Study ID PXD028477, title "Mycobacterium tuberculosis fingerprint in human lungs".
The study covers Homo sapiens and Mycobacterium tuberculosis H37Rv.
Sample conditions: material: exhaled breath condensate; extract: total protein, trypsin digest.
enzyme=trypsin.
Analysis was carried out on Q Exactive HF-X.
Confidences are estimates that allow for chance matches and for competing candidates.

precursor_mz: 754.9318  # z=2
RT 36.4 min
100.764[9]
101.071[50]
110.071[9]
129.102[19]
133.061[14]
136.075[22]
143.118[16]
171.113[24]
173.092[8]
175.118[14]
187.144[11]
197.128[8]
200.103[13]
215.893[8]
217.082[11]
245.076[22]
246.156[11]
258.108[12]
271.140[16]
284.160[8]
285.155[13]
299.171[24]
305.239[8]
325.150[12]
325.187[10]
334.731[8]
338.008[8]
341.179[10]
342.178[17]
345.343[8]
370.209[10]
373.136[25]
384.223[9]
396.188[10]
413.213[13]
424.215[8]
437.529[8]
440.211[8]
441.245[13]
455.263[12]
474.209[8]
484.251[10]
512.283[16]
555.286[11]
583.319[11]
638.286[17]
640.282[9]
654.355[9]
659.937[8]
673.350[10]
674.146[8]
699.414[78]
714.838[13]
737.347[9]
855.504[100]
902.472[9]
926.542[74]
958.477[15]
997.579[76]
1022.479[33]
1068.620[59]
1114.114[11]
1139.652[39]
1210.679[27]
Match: VAQAAAAAGVPTAALAR
Probability: 99%
PTMs: none; Error: +1.3 ppm; Explained intensity: 64%; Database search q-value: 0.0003; Protein: Methionine--tRNA ligase (metG, P9WFU5); Residues: 55-71; Precursor neutral mass: 1507.849 Da; Residues the ladder does not order: V1-A2, G9-V10, P11-L15
Matched peaks: immonium Q = 101.071; a2 = 143.118; b2 = 171.113; internal TA = 173.092; y1 = 175.118; internal VP = 197.128; internal AQ = 200.103; y2 = 246.156; internal AQA = 271.140; internal AAAA = 285.155; b3 = 299.171; internal AGVP = 325.187; internal PTAA = 341.179; internal AQAA = 342.178; b4 = 370.209; b5-NH3 = 424.215; b5 = 441.245; y10-NH3^2 = 455.263; b6 = 512.283; b7 = 583.319; b8 = 654.355; y7 = 699.414; y9 = 855.504; y10 = 926.542; y11 = 997.579; y12 = 1068.620; y13 = 1139.652; y14 = 1210.679